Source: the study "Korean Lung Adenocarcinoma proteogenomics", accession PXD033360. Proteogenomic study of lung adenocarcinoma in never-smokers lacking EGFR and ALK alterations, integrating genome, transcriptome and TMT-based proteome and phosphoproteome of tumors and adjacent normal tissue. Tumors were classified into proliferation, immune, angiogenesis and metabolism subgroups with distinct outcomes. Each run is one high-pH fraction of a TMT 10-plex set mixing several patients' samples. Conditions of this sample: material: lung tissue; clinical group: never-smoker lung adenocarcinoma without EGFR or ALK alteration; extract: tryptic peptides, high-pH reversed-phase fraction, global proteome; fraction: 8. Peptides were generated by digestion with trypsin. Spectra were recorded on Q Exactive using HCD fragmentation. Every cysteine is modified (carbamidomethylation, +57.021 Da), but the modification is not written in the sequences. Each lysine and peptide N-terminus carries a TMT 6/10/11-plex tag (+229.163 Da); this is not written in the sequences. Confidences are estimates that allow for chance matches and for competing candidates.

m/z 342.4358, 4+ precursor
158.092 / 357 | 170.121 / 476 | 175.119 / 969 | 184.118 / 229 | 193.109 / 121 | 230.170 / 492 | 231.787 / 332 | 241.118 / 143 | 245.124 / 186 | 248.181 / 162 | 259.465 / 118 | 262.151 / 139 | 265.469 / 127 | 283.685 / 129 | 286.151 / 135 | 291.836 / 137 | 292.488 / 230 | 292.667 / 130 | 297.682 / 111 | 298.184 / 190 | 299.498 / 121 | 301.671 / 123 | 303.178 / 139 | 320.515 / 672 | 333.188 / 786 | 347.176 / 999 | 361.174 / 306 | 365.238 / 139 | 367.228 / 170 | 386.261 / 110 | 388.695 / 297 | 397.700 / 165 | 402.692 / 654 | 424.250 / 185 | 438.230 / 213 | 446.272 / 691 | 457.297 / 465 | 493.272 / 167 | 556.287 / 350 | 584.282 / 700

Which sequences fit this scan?
HGCHTVIASR
Posterior probability: 0.99
Lower-ranked matches: none close

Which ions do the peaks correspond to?
158.09 y_1-NH3; 175.12 y_1; 184.12 b_1²⁺; 230.17 tag ion; 241.12 b_4³⁺; 245.12 y_2-NH3; 262.15 y_2; 333.19 y_3; 361.17 b_4²⁺; 367.23 b_1; 402.69 b_5-H2O²⁺; 424.25 b_2; 446.27 y_4; 556.29 a_3; 584.28 b_3

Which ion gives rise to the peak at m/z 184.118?
The signal at m/z 184.118 corresponds to b_1²⁺, namely the first residue (H), charge 2+.